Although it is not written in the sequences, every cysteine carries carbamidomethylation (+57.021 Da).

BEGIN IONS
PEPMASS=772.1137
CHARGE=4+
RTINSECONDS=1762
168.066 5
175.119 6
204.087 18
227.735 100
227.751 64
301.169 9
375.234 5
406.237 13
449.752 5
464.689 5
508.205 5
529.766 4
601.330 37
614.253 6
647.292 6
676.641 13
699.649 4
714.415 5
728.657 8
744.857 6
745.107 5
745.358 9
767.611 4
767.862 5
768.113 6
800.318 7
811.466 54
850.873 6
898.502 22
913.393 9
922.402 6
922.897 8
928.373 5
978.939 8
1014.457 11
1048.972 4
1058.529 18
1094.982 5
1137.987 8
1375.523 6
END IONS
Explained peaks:
- 175.119: y1 +R
- 375.234: y3 +TV
- 601.330: y5 +PE
- 301.169: y5²⁺
- 714.415: y6 +L
- 811.466: y7 +P
- 406.237: y7²⁺
- 898.502: y8 +S
- 449.752: y8²⁺
- 1058.529: y9 +C
- 529.766: y9²⁺
- 614.253: b7
- 800.318: b9 +GE
- 928.373: b11 +GA
- 464.689: b11²⁺
- 508.205: b12²⁺ +S
- 1375.523: b15 +CAE
- 922.402: b20²⁺
- 978.939: b21²⁺ +L
- 1014.457: b22²⁺ +A
- 676.641: b22³⁺
- 1137.987: b24²⁺ +CS
- 913.393: b20-H2O²⁺
- 767.611: p-H2O⁴⁺
- 767.862: p-NH3⁴⁺
- 768.113: p-NH3⁴⁺ M+1
- 922.897: b20²⁺ M+1
Proposed peptide: HSSSSGAGEGASCAEKPVGSLACSPLPETVR
Certainty: 90%
Modified residues: only the fixed ones | Cleavages seen: 14 of 30 | Order taken from the database: H1-A7, G8-E9, G10-A11, C13-E15, K16-S20, P27-E28, T29-V30

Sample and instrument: Proteins were proteolysed with trypsin. Which fragmentation method? HCD.